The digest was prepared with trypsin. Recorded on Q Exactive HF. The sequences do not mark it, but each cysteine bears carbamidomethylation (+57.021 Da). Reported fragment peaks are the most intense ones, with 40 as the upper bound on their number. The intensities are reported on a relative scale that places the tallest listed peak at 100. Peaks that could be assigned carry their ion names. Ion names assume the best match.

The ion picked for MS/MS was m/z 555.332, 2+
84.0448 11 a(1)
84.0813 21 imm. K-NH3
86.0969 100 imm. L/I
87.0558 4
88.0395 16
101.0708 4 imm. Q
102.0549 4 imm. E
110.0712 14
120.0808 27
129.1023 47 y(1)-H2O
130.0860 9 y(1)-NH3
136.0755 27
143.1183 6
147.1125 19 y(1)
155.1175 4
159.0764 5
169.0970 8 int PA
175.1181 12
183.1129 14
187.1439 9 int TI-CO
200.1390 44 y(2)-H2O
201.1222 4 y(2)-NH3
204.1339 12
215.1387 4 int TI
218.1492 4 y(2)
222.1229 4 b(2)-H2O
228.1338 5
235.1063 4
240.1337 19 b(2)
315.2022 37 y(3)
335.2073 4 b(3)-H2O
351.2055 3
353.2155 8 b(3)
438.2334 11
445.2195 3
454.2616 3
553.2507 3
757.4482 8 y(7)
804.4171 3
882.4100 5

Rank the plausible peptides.
* [-17.0265]-QKIEVTIPAK | firm

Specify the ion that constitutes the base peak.
m/z 86.0969 represents imm. L/I, namely the immonium ion of leucine or isoleucine.

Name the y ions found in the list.
y1, y2, y3 and y7.

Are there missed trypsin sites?
It contains 1, located after K2.

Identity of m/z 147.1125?
The peak at m/z 147.1125 comes from y(1), that is, the last residue (K), charge 1+.